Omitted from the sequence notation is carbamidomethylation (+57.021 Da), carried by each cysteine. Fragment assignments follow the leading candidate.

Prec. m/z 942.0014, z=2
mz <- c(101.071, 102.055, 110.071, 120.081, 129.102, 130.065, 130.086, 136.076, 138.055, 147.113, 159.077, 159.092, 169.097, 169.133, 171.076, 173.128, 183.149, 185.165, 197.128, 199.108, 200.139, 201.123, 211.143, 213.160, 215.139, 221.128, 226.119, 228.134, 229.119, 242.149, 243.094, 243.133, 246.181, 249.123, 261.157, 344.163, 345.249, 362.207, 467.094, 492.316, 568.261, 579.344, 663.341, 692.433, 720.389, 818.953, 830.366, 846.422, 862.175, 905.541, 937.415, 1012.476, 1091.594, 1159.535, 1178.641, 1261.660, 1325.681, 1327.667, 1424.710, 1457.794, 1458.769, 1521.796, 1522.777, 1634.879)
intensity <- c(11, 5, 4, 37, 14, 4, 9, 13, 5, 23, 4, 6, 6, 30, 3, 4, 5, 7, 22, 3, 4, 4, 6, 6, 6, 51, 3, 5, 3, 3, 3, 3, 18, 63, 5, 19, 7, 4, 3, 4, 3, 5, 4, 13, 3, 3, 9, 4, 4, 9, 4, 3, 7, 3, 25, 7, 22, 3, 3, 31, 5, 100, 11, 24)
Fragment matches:
m/z 102.055: Imm-E
m/z 120.081: Imm-F
m/z 129.102: y1-H2O
m/z 130.086: y1-NH3
m/z 147.113: y1
m/z 169.133: PV-CO internal
m/z 173.128: LS-CO internal
m/z 183.149: LP-CO internal
m/z 185.165: VL-CO internal
m/z 197.128: PV internal
m/z 201.123: LS internal
m/z 211.143: LP internal
m/z 213.160: VL internal
m/z 221.128: a2
m/z 246.181: y2
m/z 249.123: b2
m/z 261.157: FL internal
m/z 344.163: PVM(+15.99) internal
m/z 345.249: y3
m/z 362.207: b3
m/z 492.316: y4
m/z 579.344: y5
m/z 663.341: y12(2+)
m/z 692.433: y6
m/z 905.541: y8
m/z 1178.641: y11
m/z 1325.681: y12
m/z 1457.794: y14-CH4SO
m/z 1521.796: y14
m/z 1634.879: y15
Peptide matches:
  TFLPVM(+15.99)SGENVLSFVVK	0.99
Mass error: -1.5 ppm
Backbone bonds with an ion: 11 of 16
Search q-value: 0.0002
Protein: Titin isoform X1 (ttn.1, A0AC58GHJ4)
Species: Danio rerio
Neutral mass: 1881.988 Da
Residues whose order the peaks leave open: T1-F2, P4-V5, S7-E9, N10-V11

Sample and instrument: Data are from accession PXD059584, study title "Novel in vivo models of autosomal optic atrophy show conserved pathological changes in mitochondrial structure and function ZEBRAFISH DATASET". Sample species: Danio rerio. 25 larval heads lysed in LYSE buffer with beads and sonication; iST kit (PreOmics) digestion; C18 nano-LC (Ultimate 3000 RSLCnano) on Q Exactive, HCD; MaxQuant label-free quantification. Experimental condition: material: larval heads. Protease for the digest: trypsin. The spectra were recorded on Q Exactive. Charge deconvolution was applied to those fragments whose charge was readable.